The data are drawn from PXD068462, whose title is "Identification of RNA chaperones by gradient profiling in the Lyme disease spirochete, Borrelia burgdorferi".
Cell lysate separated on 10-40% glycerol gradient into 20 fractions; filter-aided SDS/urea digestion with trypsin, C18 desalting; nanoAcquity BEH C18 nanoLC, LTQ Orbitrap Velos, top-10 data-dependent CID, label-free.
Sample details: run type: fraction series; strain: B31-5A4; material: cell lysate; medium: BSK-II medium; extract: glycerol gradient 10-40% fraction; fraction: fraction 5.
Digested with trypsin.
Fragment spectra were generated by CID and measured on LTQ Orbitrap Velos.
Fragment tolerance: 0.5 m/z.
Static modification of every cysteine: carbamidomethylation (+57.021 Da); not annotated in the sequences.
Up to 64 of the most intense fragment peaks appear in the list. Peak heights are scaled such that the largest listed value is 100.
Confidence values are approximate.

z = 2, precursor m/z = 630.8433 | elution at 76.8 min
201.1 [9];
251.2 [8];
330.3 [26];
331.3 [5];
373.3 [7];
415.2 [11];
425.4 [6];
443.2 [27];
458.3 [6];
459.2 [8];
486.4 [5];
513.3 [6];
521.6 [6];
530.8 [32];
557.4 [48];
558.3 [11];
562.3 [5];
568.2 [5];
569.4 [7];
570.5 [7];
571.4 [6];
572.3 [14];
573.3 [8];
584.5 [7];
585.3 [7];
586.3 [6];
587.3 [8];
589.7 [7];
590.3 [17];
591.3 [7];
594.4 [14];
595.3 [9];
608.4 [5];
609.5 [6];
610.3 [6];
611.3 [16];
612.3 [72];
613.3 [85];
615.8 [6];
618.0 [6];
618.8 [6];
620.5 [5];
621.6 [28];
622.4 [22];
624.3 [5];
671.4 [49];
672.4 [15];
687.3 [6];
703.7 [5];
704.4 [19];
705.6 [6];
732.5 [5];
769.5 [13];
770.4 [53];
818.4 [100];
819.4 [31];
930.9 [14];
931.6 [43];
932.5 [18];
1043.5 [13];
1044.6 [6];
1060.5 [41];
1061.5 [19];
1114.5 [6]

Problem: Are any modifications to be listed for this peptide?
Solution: No reportable modification.

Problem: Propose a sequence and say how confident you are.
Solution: SLELFNPEIAK [0.99]

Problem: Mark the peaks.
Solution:
| m/z | ion |
|---|---|
| 818.4 | y7 |
| 671.4 | y6 |
| 557.4 | y5 |
| 931.6 | y8 |
| 1060.5 | y9 |
| 530.8 | y9++ |
| 819.4 | y7 isotope |
| 443.2 | b4 |
| 330.3 | b3 |
| 704.4 | b6 |
| 1061.5 | y9 isotope |
| 932.5 | y8 isotope |
| 590.3 | b5 |
| 672.4 | y6 isotope |
| 572.3 | b5-H2O |
| 1043.5 | b9 |
| 558.3 | y5 isotope |
| 415.2 | a4 |
| 201.1 | b2 |
| 587.3 | y10++ |
| 591.3 | b5 isotope |
| 425.4 | b4-H2O |
| 1044.6 | b9 isotope |
| 687.3 | b6-NH3 |
| 705.6 | b6 isotope |
| 1114.5 | b10 |
| 331.3 | y3 |

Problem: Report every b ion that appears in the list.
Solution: b2, b3, b4, b5, b6, b9 and b10.